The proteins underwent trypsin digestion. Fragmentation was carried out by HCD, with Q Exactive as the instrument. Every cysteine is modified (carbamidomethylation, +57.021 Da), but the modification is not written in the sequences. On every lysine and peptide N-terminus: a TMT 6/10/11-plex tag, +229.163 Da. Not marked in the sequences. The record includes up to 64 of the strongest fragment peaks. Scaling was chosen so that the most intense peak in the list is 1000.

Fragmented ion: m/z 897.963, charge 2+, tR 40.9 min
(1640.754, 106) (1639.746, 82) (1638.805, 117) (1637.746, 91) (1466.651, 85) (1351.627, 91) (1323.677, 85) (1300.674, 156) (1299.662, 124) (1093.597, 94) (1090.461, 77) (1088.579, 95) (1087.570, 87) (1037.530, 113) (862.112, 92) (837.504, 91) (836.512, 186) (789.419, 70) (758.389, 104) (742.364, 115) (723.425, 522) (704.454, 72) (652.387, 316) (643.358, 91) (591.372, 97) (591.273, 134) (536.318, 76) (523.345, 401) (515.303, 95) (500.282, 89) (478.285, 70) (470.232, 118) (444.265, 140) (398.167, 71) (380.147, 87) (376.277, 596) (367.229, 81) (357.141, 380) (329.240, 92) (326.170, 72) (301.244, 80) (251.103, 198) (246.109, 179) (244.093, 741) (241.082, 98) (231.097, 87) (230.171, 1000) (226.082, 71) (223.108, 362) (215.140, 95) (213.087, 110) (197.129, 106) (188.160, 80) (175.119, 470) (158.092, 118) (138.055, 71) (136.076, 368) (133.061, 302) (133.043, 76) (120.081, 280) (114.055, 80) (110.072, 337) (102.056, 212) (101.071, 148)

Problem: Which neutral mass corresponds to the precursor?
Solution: 1793.911 Da, obtained as 2 × (m/z − 1.00728).

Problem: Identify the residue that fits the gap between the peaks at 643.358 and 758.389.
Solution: With a residue mass of 115.027, aspartate (D) matches the gap of 115.031.

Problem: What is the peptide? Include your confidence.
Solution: VDAQDETAAEFTLR - 99%

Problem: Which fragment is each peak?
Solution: 230.171: tag ion, 175.119: y1, 120.081: F immonium, 102.056: E immonium, 101.071: Q immonium, 444.265: b2, 158.092: y1-17, 1037.530: y9, 758.389: b5, 515.303: b3, 329.240: b1, 643.358: b4, 1351.627: y12, 1466.651: y13, 301.244: a1, 536.318: y4, 789.419: y7-18

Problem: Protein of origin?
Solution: EMILIN-1 (EMILIN1, Q9Y6C2), residues 546 to 559.